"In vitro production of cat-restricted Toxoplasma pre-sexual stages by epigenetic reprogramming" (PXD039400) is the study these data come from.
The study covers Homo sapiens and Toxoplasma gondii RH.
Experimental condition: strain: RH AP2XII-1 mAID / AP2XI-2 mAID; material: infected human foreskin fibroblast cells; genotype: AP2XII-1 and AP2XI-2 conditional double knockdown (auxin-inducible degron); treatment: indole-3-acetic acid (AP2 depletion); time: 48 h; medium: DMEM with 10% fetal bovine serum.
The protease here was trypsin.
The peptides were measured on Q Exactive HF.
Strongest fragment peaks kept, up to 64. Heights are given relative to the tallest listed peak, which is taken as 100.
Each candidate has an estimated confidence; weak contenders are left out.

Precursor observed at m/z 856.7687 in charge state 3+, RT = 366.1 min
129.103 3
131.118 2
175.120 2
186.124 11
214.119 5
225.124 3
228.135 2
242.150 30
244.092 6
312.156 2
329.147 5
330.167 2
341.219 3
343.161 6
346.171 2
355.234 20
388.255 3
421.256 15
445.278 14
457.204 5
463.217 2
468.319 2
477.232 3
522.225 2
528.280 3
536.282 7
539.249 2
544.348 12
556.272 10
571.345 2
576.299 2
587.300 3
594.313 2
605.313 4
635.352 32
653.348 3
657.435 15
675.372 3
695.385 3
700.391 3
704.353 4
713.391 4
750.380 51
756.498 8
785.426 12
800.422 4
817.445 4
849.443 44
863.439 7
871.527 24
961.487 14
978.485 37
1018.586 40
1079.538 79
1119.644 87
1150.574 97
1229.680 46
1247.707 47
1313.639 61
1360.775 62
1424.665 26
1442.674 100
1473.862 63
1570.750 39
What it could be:
1) NVDQVLSELKEYATEVDVDFVR (0.99)
Precursor error: +3.4 ppm
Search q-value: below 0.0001
Observed mass: 2567.284 Da
Fragment annotation: y1 = 175.12, a2 = 186.12, b2 = 214.12, int(QV) = 228.14, int(DQ) = 244.09, int(LSE-H2O) = 312.16, b3 = 329.15, int(LSE) = 330.17, int(QVL) = 341.22, int(VDQ) = 343.16, y3 = 421.26, b4 = 457.20, a5 = 528.28, y4 = 536.28, b5-NH3 = 539.25, b5 = 556.27, y5 = 635.35, y6 = 750.38, y7 = 849.44, y8 = 978.49, y9 = 1079.54, y10 = 1150.57, y11 = 1313.64, y12-H2O = 1424.67, y12 = 1442.67